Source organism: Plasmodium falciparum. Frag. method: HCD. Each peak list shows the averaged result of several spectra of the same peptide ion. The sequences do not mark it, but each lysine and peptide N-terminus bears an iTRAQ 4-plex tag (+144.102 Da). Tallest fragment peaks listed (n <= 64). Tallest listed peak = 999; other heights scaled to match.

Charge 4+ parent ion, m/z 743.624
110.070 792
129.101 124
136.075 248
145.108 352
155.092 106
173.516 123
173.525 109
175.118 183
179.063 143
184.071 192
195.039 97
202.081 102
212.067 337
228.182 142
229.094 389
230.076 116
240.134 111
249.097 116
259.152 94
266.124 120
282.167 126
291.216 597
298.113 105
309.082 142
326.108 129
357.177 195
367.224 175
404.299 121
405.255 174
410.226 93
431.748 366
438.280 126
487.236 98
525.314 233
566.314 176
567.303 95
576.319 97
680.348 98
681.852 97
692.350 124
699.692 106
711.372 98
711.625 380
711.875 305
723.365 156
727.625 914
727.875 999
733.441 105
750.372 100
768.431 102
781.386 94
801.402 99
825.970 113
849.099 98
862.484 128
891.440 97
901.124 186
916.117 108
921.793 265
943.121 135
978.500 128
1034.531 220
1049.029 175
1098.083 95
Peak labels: 175.12 -> y1 +R | 733.44 -> y5 | 367.22 -> y5²⁺ | 862.48 -> y6 +E | 431.75 -> y6²⁺ | 1034.53 -> y8 +GD | 567.30 -> y9²⁺ +V | 692.35 -> y11²⁺ +SY | 978.50 -> y15²⁺ | 282.17 -> b1 +H | 410.23 -> b2 +Q | 566.31 -> b4 +GV | 357.18 -> b5²⁺ +M[+15.9949] | 727.63 -> prec-CH4SO⁴⁺ | 110.07 -> H immonium | 136.08 -> Y immonium | 145.11 -> whole tag | 727.88 -> prec-CH4SO⁴⁺ iso1
ID: HQGVM[+15.9949]VGM[+15.9949]GQKDSYVGDEAQSKR 99%
Modified residues: oxidation on M5 and oxidation on M8
Order taken from the database: G3-V4, V6-M8, G9-D12, S13-Y14, G16-D17, A19-K22